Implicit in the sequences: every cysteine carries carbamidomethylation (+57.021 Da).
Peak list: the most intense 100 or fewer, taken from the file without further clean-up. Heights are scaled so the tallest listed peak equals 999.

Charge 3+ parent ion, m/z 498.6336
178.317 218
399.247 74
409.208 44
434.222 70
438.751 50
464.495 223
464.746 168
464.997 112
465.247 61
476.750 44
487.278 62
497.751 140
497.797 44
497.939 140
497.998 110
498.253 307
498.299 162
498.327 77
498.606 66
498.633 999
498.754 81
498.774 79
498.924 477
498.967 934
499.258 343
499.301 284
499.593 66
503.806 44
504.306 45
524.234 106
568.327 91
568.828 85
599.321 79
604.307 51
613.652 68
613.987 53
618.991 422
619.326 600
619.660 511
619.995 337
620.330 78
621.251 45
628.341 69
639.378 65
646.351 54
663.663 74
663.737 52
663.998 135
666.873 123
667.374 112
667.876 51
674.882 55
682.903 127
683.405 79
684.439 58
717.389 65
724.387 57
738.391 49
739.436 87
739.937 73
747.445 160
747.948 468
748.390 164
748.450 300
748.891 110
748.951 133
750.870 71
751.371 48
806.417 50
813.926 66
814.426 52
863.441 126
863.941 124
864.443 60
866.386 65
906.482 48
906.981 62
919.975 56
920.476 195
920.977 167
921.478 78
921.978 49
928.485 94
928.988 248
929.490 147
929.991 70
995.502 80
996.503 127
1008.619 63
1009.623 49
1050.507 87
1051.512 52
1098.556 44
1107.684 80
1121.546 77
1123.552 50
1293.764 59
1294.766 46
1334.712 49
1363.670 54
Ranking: {"LSAPLKGVPQVWAK": "90%"}
Chemical formula: C71H116N18O17 | Calculated mass: 1492.8766 Da | Error: +1.6 ppm | Share of listed intensity explained: 14% | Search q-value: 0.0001 | Precursor neutral mass: 1492.879 Da | Residues whose order the peaks leave open: L1-S2, A3-G7, V8-Q10, W12-A13
Fragment matches: 487.278 z4, 498.633 prec^3, 639.378 z12^2, 682.903 c13^2, 683.405 c13^2 M+1, 684.439 c7, 747.445 prec^2, 1008.619 c10, 1009.623 c10 M+1, 1107.684 c11, 1293.764 y12, 1294.766 y12 M+1

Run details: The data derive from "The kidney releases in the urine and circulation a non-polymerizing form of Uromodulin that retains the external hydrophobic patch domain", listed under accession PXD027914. Proteolysis was carried out with trypsin. Fragmentation mode: EThcD.